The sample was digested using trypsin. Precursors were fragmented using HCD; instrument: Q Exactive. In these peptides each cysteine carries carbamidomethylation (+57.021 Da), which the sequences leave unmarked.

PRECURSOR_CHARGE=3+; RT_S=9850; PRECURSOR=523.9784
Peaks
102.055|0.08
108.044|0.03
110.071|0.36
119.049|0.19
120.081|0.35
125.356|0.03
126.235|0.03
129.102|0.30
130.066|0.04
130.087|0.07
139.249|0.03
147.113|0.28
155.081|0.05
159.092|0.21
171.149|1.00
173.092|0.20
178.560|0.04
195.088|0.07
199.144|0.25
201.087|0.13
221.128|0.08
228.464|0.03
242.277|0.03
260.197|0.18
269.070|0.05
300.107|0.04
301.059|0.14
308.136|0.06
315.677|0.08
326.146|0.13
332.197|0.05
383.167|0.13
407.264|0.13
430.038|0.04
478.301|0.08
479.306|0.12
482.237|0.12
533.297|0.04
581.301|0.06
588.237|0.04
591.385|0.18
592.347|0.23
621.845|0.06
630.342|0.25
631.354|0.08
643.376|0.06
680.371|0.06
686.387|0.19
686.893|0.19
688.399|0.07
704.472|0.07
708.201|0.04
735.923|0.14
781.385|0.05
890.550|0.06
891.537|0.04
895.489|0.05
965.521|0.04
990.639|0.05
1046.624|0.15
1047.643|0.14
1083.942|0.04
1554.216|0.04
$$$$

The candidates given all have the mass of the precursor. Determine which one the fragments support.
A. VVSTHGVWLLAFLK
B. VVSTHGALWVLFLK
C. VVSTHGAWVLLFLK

A. In terms of matched b and y ions, the counts are 14 for A, 9 for B and 9 for C.

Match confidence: secure, 99%
Labelled peaks:
ion	m/z
a2	171.149
Imm-H	110.071
Imm-F	120.081
y1-H2O	129.102
y1	147.113
b2	199.144
y10^2+	592.347
Imm-W	159.092
y12^2+ isotope	686.893
y12^2+	686.387
y2	260.197
y5	591.385
y9	1046.624
y13^2+	735.923
internal-STHG	383.167
y3	407.264
internal-STH	326.146
y4	478.301
y6	704.472
internal-HG	195.088
y1-NH3	130.087
y7	890.550
b7	680.371
internal-STH-H2O	308.136
b6	581.301
internal-LAF	332.197